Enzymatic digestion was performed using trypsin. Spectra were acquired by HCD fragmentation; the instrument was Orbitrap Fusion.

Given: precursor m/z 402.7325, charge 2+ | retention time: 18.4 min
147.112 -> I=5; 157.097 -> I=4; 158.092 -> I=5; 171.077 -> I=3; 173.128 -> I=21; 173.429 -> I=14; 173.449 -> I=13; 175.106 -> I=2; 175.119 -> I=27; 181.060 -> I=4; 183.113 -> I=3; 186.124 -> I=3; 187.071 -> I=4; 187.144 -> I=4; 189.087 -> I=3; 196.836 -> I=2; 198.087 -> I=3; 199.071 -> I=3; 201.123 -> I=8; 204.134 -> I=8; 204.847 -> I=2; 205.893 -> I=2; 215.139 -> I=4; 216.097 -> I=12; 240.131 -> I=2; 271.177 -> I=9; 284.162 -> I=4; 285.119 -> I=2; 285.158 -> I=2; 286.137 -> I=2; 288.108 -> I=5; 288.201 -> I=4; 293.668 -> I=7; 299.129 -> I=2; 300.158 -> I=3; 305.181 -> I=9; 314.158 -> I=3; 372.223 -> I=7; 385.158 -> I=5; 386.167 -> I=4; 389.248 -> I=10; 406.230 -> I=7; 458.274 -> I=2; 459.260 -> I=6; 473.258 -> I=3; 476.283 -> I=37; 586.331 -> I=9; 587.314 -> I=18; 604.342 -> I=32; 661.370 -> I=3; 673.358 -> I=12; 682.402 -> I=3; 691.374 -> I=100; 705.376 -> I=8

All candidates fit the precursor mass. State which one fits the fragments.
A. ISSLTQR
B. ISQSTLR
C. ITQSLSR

ISQSTLR, choice B.

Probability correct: 99%
Labelled peaks:
  175.119 y1
  288.201 y2
  389.248 y3
  476.283 y4
  604.342 y5
  691.374 y6
  201.123 b2
  158.092 y1-NH3
  271.177 y2-NH3
  372.223 y3-NH3
  458.274 y4-H2O
  459.260 y4-NH3
  586.331 y5-H2O
  587.314 y5-NH3
  293.668 y5-H2O++
  673.358 y6-H2O
  183.113 b2-H2O
  173.128 a2
  171.077 int(ST-H2O)
  187.144 int(TL-CO)
  189.087 int(ST)
  198.087 int(SQ-H2O)
  215.139 int(TL)
  216.097 int(SQ)